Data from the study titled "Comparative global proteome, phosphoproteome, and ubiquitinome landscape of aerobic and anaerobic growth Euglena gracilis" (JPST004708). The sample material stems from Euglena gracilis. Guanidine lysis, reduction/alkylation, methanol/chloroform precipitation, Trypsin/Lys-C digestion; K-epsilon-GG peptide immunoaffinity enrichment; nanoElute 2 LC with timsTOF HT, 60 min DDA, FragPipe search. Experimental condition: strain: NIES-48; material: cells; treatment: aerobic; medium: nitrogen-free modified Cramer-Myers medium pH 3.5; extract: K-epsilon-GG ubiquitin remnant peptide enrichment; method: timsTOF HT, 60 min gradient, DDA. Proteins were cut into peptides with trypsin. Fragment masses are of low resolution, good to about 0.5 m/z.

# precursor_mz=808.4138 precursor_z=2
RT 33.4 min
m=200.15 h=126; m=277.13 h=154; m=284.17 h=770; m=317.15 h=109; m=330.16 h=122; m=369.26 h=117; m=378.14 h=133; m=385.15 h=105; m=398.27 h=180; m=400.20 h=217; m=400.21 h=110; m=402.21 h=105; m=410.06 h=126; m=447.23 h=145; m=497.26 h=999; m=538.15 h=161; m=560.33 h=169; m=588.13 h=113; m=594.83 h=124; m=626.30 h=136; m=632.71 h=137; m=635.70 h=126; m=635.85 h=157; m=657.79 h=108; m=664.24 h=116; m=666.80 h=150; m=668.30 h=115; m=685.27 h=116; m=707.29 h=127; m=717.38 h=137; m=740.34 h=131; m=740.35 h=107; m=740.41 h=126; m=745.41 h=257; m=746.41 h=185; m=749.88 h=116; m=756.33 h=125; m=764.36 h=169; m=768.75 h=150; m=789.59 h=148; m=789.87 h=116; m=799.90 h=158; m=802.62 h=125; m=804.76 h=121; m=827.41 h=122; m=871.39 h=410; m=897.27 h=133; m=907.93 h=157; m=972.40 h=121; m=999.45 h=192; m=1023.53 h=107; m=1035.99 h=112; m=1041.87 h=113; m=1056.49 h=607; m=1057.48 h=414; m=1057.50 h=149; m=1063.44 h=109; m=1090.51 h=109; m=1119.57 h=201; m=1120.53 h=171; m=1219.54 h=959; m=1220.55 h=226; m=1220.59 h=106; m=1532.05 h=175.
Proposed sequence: VALIYGQMNEPPGAR (confident)
Formula: C71H114N20O21S; Precursor error: -3.6 ppm; Matched intensity: 52%; Bond coverage: 9 of 14; Source protein: ATP synthase subunit beta, chloroplastic (atpB, P31476); Order not shown by the fragments: V1-L3, P12-R15
Explained peaks: 284.17 (b3) | 369.26 (a4) | 400.20 (y4) | 497.26 (y5) | 560.33 (b5) | 626.30 (y6) | 666.80 (y12++) | 717.38 (a7) | 740.34 (y7) | 745.41 (b7) | 871.39 (y8) | 972.40 (b9-H2O) | 999.45 (y9) | 1056.49 (y10) | 1057.48 (y10 M+1) | 1119.57 (b10) | 1120.53 (b10 M+1) | 1219.54 (y11) | 1220.55 (y11 M+1)